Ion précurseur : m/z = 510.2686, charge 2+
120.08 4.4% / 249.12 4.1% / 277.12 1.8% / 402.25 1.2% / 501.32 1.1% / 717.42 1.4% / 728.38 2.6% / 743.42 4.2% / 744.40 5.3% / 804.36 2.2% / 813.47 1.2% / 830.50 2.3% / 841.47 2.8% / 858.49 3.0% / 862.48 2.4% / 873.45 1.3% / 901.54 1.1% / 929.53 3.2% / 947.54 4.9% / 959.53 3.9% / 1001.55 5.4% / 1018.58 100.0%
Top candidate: FENQVNRI (0.90)
Mods: none | Calculated monoisotopic mass: 1018.5196 Da | Intensity explained: 11% | Cleavages seen: 3 of 7 | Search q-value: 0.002 | From protein: DNA-directed RNA polymerase II subunit RPB1 (POLR2A, P24928) | Position in protein: 737-744 | Species: Homo sapiens | Order taken from the database: F1-E2, N3-Q4, N6-I8
Annotated peaks:
120.08 4.4% (imm. F) / 249.12 4.1% (a2) / 277.12 1.8% (b2) / 402.25 1.2% (y3) / 501.32 1.1% (y4) / 717.42 1.4% (unassigned) / 728.38 2.6% (unassigned) / 743.42 4.2% (y6) / 744.40 5.3% (unassigned) / 804.36 2.2% (unassigned) / 813.47 1.2% (unassigned) / 830.50 2.3% (unassigned) / 841.47 2.8% (unassigned) / 858.49 3.0% (unassigned) / 862.48 2.4% (unassigned) / 873.45 1.3% (unassigned) / 901.54 1.1% (unassigned) / 929.53 3.2% (unassigned) / 947.54 4.9% (unassigned) / 959.53 3.9% (unassigned) / 1001.55 5.4% (unassigned) / 1018.58 100.0% (unassigned)

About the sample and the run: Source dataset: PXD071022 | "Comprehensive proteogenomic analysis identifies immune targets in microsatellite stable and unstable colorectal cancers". Sample: Homo sapiens. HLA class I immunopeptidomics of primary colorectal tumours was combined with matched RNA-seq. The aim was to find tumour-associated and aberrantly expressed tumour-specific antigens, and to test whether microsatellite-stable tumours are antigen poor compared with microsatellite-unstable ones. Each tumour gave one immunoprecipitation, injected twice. No protease was used to prepare these peptides. For these measurements the instrument was Orbitrap Ascend.